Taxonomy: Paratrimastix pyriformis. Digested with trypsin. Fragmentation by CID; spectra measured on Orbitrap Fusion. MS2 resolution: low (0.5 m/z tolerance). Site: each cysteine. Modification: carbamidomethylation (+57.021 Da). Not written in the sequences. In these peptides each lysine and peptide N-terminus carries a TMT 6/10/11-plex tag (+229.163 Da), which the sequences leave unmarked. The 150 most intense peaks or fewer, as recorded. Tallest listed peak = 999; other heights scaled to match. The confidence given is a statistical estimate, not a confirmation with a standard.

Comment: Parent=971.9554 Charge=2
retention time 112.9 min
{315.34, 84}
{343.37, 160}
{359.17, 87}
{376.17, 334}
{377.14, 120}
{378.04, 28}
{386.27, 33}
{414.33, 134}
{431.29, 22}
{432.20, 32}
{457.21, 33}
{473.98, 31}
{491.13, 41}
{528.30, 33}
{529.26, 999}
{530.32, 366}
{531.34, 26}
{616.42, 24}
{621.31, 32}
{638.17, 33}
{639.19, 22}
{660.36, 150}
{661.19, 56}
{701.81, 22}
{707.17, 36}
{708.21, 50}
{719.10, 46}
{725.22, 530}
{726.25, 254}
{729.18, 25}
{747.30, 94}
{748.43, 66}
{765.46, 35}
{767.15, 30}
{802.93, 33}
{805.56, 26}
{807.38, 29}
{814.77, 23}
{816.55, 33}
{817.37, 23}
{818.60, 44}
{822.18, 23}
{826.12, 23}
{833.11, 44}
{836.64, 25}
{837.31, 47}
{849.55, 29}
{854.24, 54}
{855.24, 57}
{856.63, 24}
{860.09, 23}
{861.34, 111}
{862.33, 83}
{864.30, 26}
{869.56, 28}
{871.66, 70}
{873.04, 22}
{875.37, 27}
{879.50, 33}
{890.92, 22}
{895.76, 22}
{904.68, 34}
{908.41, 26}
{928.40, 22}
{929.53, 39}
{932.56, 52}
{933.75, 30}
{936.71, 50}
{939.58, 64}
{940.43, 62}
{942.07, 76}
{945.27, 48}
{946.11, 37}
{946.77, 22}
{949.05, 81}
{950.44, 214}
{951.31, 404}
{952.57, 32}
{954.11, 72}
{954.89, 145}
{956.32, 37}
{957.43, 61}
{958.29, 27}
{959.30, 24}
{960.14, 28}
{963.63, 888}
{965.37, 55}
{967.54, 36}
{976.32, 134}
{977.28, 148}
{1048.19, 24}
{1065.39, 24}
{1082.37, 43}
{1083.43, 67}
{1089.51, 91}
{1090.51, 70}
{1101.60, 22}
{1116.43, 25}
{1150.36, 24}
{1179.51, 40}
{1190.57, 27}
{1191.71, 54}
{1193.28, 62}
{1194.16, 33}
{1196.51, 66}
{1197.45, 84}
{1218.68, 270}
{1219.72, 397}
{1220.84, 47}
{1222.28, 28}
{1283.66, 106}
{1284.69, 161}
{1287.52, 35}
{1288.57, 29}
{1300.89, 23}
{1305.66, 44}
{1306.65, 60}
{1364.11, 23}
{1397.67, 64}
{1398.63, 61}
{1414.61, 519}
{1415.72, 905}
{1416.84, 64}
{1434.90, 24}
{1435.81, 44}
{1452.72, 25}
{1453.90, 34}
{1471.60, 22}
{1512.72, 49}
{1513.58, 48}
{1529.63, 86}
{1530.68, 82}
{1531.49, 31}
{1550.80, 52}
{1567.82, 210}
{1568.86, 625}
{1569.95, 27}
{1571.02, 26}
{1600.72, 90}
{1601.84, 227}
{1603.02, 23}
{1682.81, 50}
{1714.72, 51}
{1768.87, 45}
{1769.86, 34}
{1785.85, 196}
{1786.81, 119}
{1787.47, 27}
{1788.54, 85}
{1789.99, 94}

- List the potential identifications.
  * LADMSNDLESFDNSR	99%

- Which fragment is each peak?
  a(1)+ at 315.34, b(1)+ at 343.37, y(3)-NH3+ at 359.17, y(3)+ at 376.17, y(3)+ 13C at 377.14, a(2)+ at 386.27, b(2)+ at 414.33, y(4)+ at 491.13, b(3)+ at 529.26, b(3)+ 13C at 530.32, y(5)-NH3+ at 621.31, y(5)+ at 638.17, b(4)+ at 660.36, b(4)+ 13C at 661.19, y(6)+ at 725.22, y(6)+ 13C at 726.25, b(5)+ at 747.30, y(7)-NH3+ at 837.31, b(6)+ at 861.34, y(8)-NH3+ at 950.44, y(8)+ at 967.54, b(7)+ at 976.32, b(8)+ at 1089.51, b(8)+ 13C at 1090.51, y(10)-NH3+ at 1179.51, y(10)+ at 1196.51, b(9)+ at 1218.68, y(11)+ at 1283.66, b(10)+ at 1305.66, y(12)+ at 1414.61, b(11)+ at 1452.72, y(13)+ at 1529.63, y(13)+ 13C at 1530.68, b(12)-NH3+ at 1550.80, b(12)+ at 1567.82, y(14)+ at 1600.72, b(14)+ at 1768.87, b(14)+ 13C at 1769.86

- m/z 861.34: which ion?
  That's b(6)+ at m/z 861.34, in other words the first 6 residues (LADMSN), charge 1+.

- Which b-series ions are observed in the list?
  b1, b2, b3, b4, b5, b6, b7, b8, b9, b10, b11, b12 and b14.